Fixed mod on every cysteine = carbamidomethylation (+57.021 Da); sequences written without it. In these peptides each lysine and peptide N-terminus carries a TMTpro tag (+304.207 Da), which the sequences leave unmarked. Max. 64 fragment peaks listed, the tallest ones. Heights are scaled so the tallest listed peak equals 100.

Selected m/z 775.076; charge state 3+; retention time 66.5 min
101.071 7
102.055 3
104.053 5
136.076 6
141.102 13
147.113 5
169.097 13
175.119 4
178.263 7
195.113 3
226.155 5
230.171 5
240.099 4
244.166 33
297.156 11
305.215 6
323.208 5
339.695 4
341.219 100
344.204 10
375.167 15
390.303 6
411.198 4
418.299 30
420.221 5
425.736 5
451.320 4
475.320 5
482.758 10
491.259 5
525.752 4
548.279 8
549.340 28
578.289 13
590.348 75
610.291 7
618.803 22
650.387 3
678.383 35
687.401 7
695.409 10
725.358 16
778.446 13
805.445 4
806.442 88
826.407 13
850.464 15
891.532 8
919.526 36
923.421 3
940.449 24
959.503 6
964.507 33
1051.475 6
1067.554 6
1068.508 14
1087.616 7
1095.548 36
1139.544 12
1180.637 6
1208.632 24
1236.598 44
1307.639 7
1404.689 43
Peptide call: IMEQIPAPAQNTFSASSAR 99%
Chemical formula: C94[13C]7H164N26[15N]2O32S; Monoisotopic mass: 2322.1963 Da; Matched intensity: 55%; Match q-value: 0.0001; From protein: Protein phosphatase 1 regulatory subunit 12B (Ppp1r12b, Q8BG95); Measured neutral mass: 2322.206 Da; Order taken from the database: S16-A18
Annotation: imm Q 101.07; imm E 102.06; imm M 104.05; internal-PA-CO 141.10; internal-PA 169.10; y1 175.12; internal-PAQ 297.16; whole tag 305.22; a1 390.30; internal-PAQN 411.20; b1 418.30; y4 420.22; y5 491.26; y10-H2O^2 525.75; b2 549.34; y6 578.29; y12-NH3^2 610.29; y12^2 618.80; a3 650.39; b3 678.38; y7 725.36; a4 778.45; b4 806.44; y8 826.41; a5 891.53; b5 919.53; y9-NH3 923.42; y9 940.45; y10-NH3 1051.48; y10 1068.51; b7 1087.62; y11 1139.54; y12 1236.60; y13 1307.64; y14 1404.69

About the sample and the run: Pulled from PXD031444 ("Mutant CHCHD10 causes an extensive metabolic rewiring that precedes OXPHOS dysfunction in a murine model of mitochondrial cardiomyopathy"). The material is from Mus musculus. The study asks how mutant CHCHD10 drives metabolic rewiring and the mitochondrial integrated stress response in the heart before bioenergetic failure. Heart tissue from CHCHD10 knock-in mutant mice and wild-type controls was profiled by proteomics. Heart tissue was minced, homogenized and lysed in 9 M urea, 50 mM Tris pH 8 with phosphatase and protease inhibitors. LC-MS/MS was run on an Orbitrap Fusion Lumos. The sample: material: heart. Protein cleavage by trypsin. Instrument: Orbitrap Fusion Lumos; fragmentation: HCD.